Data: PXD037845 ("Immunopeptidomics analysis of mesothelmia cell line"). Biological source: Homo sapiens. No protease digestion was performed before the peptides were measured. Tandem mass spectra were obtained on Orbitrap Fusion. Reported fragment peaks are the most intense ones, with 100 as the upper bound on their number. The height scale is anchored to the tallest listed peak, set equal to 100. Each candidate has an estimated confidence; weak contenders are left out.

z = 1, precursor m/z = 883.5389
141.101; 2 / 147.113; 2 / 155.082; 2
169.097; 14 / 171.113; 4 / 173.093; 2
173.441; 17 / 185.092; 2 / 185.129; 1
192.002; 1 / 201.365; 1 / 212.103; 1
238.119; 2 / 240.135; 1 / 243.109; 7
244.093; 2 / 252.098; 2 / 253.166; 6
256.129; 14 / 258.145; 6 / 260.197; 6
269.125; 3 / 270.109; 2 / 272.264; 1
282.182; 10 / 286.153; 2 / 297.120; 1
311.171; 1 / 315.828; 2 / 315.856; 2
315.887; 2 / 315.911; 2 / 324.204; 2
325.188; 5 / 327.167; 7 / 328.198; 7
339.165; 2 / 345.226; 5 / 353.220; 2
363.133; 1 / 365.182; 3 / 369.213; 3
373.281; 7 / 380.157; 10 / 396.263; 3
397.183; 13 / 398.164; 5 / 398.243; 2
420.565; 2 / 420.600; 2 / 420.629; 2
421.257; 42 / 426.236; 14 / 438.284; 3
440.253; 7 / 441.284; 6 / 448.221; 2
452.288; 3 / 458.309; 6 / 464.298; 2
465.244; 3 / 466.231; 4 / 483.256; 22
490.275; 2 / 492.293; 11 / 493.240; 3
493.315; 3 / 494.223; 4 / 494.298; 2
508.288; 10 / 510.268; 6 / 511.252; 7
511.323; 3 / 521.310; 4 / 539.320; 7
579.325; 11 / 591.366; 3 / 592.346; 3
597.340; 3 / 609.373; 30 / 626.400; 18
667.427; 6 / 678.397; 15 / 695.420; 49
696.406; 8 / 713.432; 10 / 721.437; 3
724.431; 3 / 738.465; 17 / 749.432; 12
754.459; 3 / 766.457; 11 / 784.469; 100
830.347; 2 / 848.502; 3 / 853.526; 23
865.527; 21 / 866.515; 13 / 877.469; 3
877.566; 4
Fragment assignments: 345.226 = y(3) +RAV; 458.309 = y(4) +L; 626.400 = y(6) +PA; 713.432 = y(7) +S; 784.469 = y(8) +A; 171.113 = b(2) +VA; 258.145 = b(3) +S; 426.236 = b(5) +PA; 539.320 = b(6) +L; 695.420 = b(7) +R; 766.457 = b(8) +A; 441.284 = y(4)-NH3; 609.373 = y(6)-NH3; 696.406 = y(7)-NH3; 521.310 = b(6)-H2O; 678.397 = b(7)-NH3; 749.432 = b(8)-NH3; 398.243 = a(5); 511.323 = a(6); 667.427 = a(7); 738.465 = a(8); 865.527 = prec-H2O; 866.515 = prec-NH3; 141.101 = internal PA-CO; 169.097 = internal PA; 185.092 = internal SP; 185.129 = internal AL; 238.119 = internal ASP-H2O; 256.129 = internal ASP; 282.182 = internal PAL; 327.167 = internal ASPA; 369.213 = internal SPAL; 438.284 = internal PALR
Top candidate: VASPALRAV, probability 0.99
Elemental formula: C39H70N12O11; Theoretical neutral mass: 882.5287 Da; Mass error: +3.3 ppm; Share of listed intensity explained: 56%; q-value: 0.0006; Organism: Homo sapiens; Order taken from the database: P4-A5